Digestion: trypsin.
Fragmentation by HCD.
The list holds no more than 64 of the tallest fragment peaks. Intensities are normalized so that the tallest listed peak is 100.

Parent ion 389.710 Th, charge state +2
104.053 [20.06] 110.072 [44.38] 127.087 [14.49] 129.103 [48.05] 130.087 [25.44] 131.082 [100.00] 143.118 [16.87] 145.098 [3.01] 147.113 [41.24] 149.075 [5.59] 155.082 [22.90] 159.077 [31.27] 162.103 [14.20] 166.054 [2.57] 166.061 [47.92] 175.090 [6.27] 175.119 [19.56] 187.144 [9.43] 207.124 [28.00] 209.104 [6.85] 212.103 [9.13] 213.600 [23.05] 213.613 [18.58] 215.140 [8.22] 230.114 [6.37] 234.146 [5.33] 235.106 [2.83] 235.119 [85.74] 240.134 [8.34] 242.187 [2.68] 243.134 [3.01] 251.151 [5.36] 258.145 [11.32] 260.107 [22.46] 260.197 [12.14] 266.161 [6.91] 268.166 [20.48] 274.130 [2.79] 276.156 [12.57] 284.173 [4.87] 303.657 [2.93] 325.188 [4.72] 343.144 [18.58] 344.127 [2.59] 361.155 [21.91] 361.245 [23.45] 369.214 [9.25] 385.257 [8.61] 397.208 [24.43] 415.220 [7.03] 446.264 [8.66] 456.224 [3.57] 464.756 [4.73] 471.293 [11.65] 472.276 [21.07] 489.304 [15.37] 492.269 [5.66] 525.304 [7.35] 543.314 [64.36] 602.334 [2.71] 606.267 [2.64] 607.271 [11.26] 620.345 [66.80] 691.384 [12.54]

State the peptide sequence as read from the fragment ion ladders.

Precursor m/z 389.710, charge 2+, neutral mass 777.405 Da.

The y ladder begins at 19.018 (water plus a proton) and is read from the C-terminus:
y1 147.113: +128.095 = K
y2 260.197: +113.084 = L/I
y3 361.245: +101.048 = T
y4 489.304: +128.059 = Q
y5 620.345: +131.041 = M
y6 691.384: +71.039 = A
Difference between MH+ and the last y ion: 87.03 = S

The match is SAMQTLK (calculated mass 777.405 Da). The ladders do not distinguish L from I.

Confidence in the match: almost certain
Peak annotations: 104.053 (imm(M)), 129.103 (y1-H2O), 130.087 (y1-NH3), 131.082 (a2), 147.113 (y1), 159.077 (b2), 242.187 (y2-H2O), 260.197 (y2), 343.144 (int MQT-H2O), 361.155 (int MQT), 361.245 (y3), 471.293 (y4-H2O), 472.276 (y4-NH3), 489.304 (y4), 602.334 (y5-H2O), 620.345 (y5), 691.384 (y6)